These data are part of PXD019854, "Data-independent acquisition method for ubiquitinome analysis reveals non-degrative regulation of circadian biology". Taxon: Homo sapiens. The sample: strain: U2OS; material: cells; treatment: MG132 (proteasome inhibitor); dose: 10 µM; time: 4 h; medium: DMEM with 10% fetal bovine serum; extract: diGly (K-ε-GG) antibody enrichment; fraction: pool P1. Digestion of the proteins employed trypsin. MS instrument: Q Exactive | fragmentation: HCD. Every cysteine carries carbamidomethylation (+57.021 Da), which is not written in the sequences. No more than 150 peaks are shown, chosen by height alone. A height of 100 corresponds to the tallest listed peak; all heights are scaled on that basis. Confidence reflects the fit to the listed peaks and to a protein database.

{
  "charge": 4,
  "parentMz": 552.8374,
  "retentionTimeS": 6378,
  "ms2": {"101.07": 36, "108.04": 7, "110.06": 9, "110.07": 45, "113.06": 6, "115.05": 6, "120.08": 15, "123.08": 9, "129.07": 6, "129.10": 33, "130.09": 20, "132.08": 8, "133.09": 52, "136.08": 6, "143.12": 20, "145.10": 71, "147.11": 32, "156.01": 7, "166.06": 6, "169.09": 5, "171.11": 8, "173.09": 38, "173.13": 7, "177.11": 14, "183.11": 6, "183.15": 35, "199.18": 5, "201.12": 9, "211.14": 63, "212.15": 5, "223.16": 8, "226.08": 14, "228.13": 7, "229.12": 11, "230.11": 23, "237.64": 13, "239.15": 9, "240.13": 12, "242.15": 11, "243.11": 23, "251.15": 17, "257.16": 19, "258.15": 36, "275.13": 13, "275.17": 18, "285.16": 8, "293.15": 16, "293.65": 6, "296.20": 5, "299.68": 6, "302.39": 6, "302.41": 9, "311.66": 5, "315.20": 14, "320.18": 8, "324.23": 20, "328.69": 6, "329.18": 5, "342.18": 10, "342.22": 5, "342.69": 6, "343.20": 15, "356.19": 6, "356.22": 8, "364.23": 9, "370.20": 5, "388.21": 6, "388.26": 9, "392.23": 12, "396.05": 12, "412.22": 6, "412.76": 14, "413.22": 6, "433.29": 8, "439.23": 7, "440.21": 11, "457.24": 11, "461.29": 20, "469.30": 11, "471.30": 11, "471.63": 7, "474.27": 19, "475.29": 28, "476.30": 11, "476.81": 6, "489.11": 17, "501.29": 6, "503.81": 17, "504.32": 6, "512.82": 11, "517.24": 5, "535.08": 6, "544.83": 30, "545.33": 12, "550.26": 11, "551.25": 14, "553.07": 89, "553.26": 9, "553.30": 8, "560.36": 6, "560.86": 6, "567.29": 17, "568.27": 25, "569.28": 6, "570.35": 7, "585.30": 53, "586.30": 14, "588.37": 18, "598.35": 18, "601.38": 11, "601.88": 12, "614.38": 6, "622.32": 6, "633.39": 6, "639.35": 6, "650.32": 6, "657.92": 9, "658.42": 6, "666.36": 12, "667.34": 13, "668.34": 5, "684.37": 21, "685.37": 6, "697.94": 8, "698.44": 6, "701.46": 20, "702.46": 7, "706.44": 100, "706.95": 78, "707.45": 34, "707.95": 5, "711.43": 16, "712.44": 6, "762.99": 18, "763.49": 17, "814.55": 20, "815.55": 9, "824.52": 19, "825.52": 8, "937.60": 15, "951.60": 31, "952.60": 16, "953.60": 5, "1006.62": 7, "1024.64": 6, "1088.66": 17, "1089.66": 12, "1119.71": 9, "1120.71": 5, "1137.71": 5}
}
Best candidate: TAGLNQVLPLIHHLLLSLQK
Confidence: 0.99
Theoretical neutral mass: 2207.3154 Da
Precursor error: +2.3 ppm
Explained intensity: 69%
Neutral mass: 2207.320 Da
What each peak is: y1 at 147.11, y2 at 275.17, y3 at 388.26, y4 at 475.29, y5 at 588.37, y6 at 701.46, y7 at 814.55, y8 at 951.60, y8++ at 476.30, y9 at 1088.66, y9++ at 544.83, y10++ at 601.38, y11++ at 657.92, y12++ at 706.44, y12+++ at 471.30, y13++ at 762.99, b2 at 173.09, b3 at 230.11, b4 at 343.20, b5 at 457.24, b6 at 585.30, b7 at 684.37, y1-H2O at 129.10, y1-NH3 at 130.09, y2-H2O at 257.16, y2-NH3 at 258.15, y12-NH3++ at 697.94, b5-H2O at 439.23, b5-NH3 at 440.21, b6-H2O at 567.29, b6-NH3 at 568.27, b7-H2O at 666.36, b7-NH3 at 667.34, a2 at 145.10, a4 at 315.20, int AG at 129.07, int GL-CO at 143.12, int GL at 171.11, int LS-CO at 173.13, int LS-H2O at 183.11, int LP-CO at 183.15, int LS at 201.12, int LP at 211.14, int IH-CO at 223.16, int LN at 228.13, int LQ at 242.15, int NQ at 243.11, int IH at 251.15, int HH at 275.13, int GLN at 285.16, int LPL at 324.23, int SLQ at 329.18, int NQV at 342.18, int LNQ at 356.19, int LIH at 364.23, int IHH at 388.21, int GLNQ at 413.22, int PLIH at 461.29, int LIHH at 501.29, int PLIHH at 598.35, int PLIHHL at 711.43, immonium Q at 101.07, immonium H at 110.07, int LP 13C at 212.15, y12+++ 13C at 471.63, y8++ 13C at 476.81, y9++ 13C at 545.33, b6-NH3 13C at 569.28, b6 13C at 586.30, y10++ 13C at 601.88, y11++ 13C at 658.42, b7-NH3 13C at 668.34, b7 13C at 685.37, y12-NH3++ 13C at 698.44, y6 13C at 702.46, y12++ 13C at 706.95, y12++ 13C2 at 707.45, y12++ 13C3 at 707.95, int PLIHHL 13C at 712.44, y13++ 13C at 763.49, y7 13C at 815.55, y8 13C at 952.60, y8 13C2 at 953.60, y9 13C at 1089.66